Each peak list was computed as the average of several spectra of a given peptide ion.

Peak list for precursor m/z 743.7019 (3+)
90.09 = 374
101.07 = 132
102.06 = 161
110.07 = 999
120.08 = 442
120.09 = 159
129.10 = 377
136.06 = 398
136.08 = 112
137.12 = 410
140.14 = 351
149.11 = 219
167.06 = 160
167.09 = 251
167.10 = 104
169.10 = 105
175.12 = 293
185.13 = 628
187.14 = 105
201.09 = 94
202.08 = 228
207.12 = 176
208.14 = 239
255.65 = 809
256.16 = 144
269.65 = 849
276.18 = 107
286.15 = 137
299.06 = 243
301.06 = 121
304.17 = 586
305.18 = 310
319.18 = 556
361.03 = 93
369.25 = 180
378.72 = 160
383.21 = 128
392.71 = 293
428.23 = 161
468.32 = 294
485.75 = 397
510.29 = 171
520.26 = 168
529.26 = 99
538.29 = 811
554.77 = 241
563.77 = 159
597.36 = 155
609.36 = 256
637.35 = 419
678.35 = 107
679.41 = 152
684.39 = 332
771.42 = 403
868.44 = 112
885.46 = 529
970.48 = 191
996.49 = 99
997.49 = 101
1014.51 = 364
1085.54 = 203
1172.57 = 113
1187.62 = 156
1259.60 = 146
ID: R[Label:13C(6)15N(4)]HPHVFADSSAENSSEVLAR[Label:13C(6)15N(4)], probability 99%
PTMs: a heavy SILAC label on R1 and a heavy SILAC label on R20; Theoretical neutral mass: 2228.0837 Da; Share of listed intensity explained: 61%; Bonds covered: 17 of 19; Protein match: Nucleoside triphosphate pyrophosphohydrolase (mazG, P0AEY3); Location: 95-114; Species: Escherichia coli; Residues the ladder does not order: R1-H2, P3-H4
Labelled peaks:
90.09 = 374 <n/a>
101.07 = 132 <n/a>
102.06 = 161 <E immonium>
110.07 = 999 <H immonium>
120.08 = 442 <F immonium>
120.09 = 159 <n/a>
129.10 = 377 <n/a>
136.06 = 398 <n/a>
136.08 = 112 <n/a>
137.12 = 410 <n/a>
140.14 = 351 <n/a>
149.11 = 219 <n/a>
167.06 = 160 <n/a>
167.09 = 251 <n/a>
167.10 = 104 <n/a>
169.10 = 105 <n/a>
175.12 = 293 <n/a>
185.13 = 628 <y1>
187.14 = 105 <n/a>
201.09 = 94 <internal AE>
202.08 = 228 <internal NS>
207.12 = 176 <n/a>
208.14 = 239 <n/a>
255.65 = 809 <n/a>
256.16 = 144 <y2>
269.65 = 849 <b4++>
276.18 = 107 <a2>
286.15 = 137 <n/a>
299.06 = 243 <n/a>
301.06 = 121 <n/a>
304.17 = 586 <b2>
305.18 = 310 <n/a>
319.18 = 556 <b5++>
361.03 = 93 <n/a>
369.25 = 180 <y3>
378.72 = 160 <n/a>
383.21 = 128 <n/a>
392.71 = 293 <b6++>
428.23 = 161 <b7++>
468.32 = 294 <y4>
485.75 = 397 <b8++>
510.29 = 171 <a4>
520.26 = 168 <n/a>
529.26 = 99 <b9++>
538.29 = 811 <b4>
554.77 = 241 <n/a>
563.77 = 159 <b10-H2O++>
597.36 = 155 <y5>
609.36 = 256 <a5>
637.35 = 419 <b5>
678.35 = 107 <n/a>
679.41 = 152 <n/a>
684.39 = 332 <y6>
771.42 = 403 <y7>
868.44 = 112 <y8-NH3>
885.46 = 529 <y8>
970.48 = 191 <b8>
996.49 = 99 <y9-H2O>
997.49 = 101 <y9-NH3>
1014.51 = 364 <y9>
1085.54 = 203 <y10>
1172.57 = 113 <y11>
1187.62 = 156 <n/a>
1259.60 = 146 <y12>

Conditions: The material is from Escherichia coli. The method of fragmentation was HCD.